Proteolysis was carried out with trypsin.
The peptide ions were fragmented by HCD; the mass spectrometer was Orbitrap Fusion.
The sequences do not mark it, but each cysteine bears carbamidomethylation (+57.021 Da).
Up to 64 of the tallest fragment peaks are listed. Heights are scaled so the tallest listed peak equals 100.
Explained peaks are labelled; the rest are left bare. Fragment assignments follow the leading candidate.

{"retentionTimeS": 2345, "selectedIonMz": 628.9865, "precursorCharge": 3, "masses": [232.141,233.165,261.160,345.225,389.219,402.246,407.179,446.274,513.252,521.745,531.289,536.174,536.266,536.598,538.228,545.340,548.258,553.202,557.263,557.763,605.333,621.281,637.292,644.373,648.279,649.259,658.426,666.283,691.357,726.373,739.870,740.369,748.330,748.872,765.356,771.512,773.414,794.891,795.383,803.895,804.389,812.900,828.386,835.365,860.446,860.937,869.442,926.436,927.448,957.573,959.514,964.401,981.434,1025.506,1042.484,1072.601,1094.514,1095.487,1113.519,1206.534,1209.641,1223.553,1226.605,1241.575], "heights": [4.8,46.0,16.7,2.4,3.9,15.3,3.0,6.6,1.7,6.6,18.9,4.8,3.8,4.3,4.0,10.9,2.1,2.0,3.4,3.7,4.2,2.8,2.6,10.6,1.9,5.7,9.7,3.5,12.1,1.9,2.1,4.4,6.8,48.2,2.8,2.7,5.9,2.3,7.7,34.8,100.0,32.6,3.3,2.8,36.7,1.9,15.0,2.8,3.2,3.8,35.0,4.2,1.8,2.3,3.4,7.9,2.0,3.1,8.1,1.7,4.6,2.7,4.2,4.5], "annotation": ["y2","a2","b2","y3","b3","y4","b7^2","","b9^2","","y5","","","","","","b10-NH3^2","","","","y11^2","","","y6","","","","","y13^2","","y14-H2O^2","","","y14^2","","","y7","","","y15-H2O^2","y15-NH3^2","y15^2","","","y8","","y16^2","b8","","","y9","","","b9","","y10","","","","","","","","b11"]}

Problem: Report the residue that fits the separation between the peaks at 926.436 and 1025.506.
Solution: Spacing 99.070 -> valine (V), residue mass 99.068.

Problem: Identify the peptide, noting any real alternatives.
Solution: FLQN(+0.98)GDHIVSEIEGIGR [0.99]

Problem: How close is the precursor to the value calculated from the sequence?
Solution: The m/z calculates to 628.9865, so the error is 0.0 ppm.

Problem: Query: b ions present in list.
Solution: b2, b3, b7, b8, b9 and b11.

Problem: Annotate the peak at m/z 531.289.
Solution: The annotation at m/z 531.289 is y5, which stands for the last 5 residues (EGIGR), charge 1+.